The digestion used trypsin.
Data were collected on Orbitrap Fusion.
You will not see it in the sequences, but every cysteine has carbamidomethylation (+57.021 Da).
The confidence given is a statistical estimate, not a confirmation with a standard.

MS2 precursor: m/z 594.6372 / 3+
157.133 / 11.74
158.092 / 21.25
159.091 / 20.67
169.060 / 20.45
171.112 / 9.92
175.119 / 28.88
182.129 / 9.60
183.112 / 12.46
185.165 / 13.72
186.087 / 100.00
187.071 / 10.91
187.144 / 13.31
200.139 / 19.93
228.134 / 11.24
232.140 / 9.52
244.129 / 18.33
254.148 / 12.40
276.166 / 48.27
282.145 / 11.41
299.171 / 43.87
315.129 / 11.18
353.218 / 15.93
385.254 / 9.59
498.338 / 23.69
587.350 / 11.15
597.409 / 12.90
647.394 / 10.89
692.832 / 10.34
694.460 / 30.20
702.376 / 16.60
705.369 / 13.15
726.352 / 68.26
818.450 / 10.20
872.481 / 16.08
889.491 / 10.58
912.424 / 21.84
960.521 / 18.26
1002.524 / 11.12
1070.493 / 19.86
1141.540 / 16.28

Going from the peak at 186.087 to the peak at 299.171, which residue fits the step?
gap=113.084; residue=leucine or isoleucine (L/I); residue mass=113.084

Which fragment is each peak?
175.119 is y1, 276.166 is y2, 726.352 is y6, 912.424 is y7, 1070.493 is y9, 1141.540 is y10, 692.832 is y13++, 186.087 is b2, 299.171 is b3, 169.060 is b2-NH3, 282.145 is b3-NH3, 158.092 is a2, 171.112 is internal-VA, 200.139 is internal-NL-CO, 228.134 is internal-NL, 244.129 is internal-VSG, 159.091 is imm. W

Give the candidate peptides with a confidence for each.
1. ANLVSGVAGTWPTHDTR	confident
Another precursor seems to contribute: NAEAVDILEGR (2+), giving 232.140 is y2, 315.129 is b3, 587.350 is y5, 702.376 is y6, 872.481 is y8